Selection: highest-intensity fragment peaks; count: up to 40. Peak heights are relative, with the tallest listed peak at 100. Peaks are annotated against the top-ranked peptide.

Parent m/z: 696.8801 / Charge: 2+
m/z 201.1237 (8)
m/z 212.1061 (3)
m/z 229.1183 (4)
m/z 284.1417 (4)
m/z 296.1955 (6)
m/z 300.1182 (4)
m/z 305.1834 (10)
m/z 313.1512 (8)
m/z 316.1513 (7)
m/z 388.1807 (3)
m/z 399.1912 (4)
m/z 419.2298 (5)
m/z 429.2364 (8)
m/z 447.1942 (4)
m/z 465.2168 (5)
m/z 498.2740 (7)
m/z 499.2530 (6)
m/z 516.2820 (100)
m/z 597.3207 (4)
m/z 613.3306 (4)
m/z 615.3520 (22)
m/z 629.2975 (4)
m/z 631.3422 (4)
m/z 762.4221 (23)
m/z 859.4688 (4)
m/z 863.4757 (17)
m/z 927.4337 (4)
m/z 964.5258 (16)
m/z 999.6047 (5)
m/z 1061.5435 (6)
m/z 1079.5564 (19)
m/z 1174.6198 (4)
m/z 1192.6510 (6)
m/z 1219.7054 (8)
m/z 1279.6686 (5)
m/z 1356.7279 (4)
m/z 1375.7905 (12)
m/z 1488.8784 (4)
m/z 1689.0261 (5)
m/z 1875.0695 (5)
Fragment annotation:
mz,ion
305.1834,y3+ +TGK
419.2298,y4+ +N
516.2820,y5+ +P
615.3520,y6+ +V
762.4221,y7+ +F
863.4757,y8+ +T
964.5258,y9+ +T
1079.5564,y10+ +D
1192.6510,y11+ +L
1279.6686,y12+ +S
201.1237,b2+ +LS
429.2364,b4+ +LD
631.3422,b6+ +TT
498.2740,y5-H2O+
499.2530,y5-NH3+
1061.5435,y10-H2O+
1174.6198,y11-H2O+
296.1955,b3-H2O+
613.3306,b6-H2O+
859.4688,b8-H2O+
212.1061,internal PN
313.1512,internal PNT
316.1513,internal SLD
Match: LSLDTTFVPNTGK (prob. 0.99)
Formula: C62H101N15O21; Mass error: +11.5 ppm; Intensity explained: 78%; Bonds covered: 10 of 12; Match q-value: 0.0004; Neutral mass: 1391.746 Da; Residues the ladder does not order: T11-K13

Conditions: Source species: Xenopus laevis. The study asks which chromatin-bound and nuclear proteins interact with Polo-like kinase 1 during unperturbed DNA replication in Xenopus egg extracts. Sperm nuclei replicated in extract for 15 or 60 minutes were cross-linked, their chromatin was sheared, and it was immunoprecipitated with anti-Plk1 or pre-immune control serum before shotgun proteomics. Conditions of this sample: material: chromatin immunoprecipitate from sperm nuclei replicated in egg extract; extract: formaldehyde cross-linked chromatin immunoprecipitation, in-gel tryptic digest. Digested with trypsin. Data were collected on TripleTOF 4600.